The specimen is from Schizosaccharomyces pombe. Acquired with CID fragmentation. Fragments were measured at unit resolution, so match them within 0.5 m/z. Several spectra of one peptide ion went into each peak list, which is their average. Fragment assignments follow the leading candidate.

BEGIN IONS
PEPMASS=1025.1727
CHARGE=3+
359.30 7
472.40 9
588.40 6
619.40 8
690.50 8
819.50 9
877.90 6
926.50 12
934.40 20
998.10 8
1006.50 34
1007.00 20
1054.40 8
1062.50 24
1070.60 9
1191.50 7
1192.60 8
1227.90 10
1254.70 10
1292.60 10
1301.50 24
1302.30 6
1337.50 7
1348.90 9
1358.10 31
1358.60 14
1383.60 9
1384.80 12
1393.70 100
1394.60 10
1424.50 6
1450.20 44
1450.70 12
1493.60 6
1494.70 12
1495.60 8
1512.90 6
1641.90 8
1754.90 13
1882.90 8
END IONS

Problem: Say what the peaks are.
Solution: 359.30 y3 +ALR, 472.40 y4 +L, 619.40 y5 +M[Oxidation], 690.50 y6 +A, 819.50 y7 +E, 934.40 y8 +D, 1062.50 y10 +GA, 1191.50 y11 +E, 588.40 b5, 926.50 b8 +PLQ, 1054.40 b9 +Q, 1254.70 b11 +SL, 1383.60 b12 +E, 1512.90 b13 +E, 1641.90 b14 +E, 1754.90 b15 +L, 877.90 b15²⁺, 1882.90 b16 +Q, 1006.50 b17²⁺ +E, 1070.60 b19²⁺ +GA, 1192.60 b21²⁺ +DE, 1227.90 b22²⁺ +A, 1301.50 b23²⁺ +M[Oxidation], 1358.10 b24²⁺ +L, 1393.70 b25²⁺ +A, 1450.20 b26²⁺ +L, 1494.70 b13-H2O, 1292.60 b23-H2O²⁺, 1384.80 b25-H2O²⁺, 1495.60 b13-H2O+i

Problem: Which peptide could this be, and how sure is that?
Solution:
#1 LPEFTPLQQSLEEELQEGADEAM[Oxidation]LALR (99%)